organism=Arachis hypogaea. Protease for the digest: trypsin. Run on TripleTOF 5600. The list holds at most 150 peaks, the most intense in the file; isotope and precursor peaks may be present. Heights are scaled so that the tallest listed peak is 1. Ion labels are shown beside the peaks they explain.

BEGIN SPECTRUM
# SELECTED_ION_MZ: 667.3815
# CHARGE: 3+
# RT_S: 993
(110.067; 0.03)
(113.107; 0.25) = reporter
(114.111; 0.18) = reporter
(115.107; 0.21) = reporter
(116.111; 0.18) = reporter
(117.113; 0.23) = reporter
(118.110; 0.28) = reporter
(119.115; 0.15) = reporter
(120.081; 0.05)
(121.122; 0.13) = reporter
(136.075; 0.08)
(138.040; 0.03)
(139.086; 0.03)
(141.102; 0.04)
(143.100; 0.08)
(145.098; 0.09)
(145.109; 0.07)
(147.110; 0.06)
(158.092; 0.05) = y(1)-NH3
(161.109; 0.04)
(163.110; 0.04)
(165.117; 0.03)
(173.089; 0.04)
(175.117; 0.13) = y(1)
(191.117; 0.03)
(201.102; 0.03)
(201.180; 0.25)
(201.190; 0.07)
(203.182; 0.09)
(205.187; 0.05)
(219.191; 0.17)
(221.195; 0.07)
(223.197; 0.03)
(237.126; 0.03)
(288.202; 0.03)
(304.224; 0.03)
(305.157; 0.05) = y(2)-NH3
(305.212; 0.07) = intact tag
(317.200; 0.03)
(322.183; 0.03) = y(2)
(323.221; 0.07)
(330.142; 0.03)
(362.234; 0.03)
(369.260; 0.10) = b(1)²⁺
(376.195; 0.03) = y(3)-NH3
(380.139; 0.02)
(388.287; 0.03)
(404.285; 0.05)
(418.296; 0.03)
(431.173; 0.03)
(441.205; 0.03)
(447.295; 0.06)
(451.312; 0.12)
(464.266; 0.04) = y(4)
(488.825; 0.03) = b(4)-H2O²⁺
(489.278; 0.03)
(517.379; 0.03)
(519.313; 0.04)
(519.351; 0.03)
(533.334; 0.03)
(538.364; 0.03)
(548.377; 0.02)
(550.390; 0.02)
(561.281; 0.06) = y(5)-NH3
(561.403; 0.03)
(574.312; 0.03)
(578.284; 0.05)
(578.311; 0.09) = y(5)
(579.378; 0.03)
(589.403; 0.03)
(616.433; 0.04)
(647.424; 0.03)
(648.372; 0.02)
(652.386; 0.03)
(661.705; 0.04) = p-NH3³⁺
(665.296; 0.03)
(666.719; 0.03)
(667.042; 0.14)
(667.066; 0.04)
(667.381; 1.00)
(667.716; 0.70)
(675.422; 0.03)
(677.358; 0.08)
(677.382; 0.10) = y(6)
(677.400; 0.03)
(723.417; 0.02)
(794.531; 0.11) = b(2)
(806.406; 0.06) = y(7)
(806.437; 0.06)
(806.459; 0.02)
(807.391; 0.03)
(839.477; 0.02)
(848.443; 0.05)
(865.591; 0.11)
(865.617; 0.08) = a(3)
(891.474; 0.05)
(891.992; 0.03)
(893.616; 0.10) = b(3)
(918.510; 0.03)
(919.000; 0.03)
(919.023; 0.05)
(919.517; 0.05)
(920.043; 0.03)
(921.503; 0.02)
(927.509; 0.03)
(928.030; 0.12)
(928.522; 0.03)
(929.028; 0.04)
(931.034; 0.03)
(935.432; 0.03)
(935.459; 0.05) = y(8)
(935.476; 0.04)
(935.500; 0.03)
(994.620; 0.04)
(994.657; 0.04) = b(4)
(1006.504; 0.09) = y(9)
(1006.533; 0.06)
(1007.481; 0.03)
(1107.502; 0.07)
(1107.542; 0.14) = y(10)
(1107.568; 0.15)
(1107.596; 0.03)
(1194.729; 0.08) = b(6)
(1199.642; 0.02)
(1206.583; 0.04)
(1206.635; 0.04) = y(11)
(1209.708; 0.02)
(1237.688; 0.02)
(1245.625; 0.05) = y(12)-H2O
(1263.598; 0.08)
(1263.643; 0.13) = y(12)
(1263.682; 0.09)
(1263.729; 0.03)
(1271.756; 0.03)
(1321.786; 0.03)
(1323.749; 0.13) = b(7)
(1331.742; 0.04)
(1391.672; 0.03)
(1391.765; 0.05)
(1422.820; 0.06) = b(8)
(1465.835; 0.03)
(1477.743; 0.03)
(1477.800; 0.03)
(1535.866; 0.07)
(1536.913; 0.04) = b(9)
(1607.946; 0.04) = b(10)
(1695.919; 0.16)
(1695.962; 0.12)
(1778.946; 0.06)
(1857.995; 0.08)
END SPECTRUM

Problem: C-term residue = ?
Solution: Arginine, i.e. R.

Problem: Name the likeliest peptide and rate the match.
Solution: [iTRAQ8plex]-K[iTRAQ8plex]GVTAEEVNAAFR 99%

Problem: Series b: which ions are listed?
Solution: b1, b2, b3, b4, b6, b7, b8, b9 and b10.